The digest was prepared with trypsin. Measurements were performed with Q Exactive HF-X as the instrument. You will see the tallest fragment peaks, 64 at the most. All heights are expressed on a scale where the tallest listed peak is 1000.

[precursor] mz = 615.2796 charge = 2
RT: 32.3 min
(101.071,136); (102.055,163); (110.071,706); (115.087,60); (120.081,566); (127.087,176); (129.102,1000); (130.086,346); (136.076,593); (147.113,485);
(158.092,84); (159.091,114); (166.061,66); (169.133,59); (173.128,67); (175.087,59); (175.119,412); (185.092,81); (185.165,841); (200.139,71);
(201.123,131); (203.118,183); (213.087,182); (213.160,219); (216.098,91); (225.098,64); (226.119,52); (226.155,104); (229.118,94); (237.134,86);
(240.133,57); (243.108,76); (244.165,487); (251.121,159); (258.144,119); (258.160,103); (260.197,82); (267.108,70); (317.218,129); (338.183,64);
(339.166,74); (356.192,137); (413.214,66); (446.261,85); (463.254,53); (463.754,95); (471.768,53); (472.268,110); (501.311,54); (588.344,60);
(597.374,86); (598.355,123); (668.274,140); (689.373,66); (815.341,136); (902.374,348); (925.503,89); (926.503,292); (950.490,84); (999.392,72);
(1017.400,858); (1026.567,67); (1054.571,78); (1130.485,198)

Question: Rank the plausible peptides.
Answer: VLDSFC[Cysteinyl]EGLK
How sure: 0.90
Other candidates: -

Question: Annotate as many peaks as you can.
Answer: 102.055 is E immonium, 120.081 is F immonium, 129.102 is y1-H2O, 130.086 is y1-NH3, 147.113 is y1, 185.165 is a2, 213.160 is b2, 260.197 is y2, 317.218 is y3, 446.261 is y4, 668.274 is y5, 815.341 is y6, 902.374 is y7, 999.392 is y8-H2O, 1017.400 is y8, 1130.485 is y9

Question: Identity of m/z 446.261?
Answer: The annotation at m/z 446.261 is y4, which stands for the last 4 residues (EGLK), charge 1+.

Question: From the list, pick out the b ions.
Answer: b2.

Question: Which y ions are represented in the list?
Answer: y1, y2, y3, y4, y5, y6, y7, y8 and y9.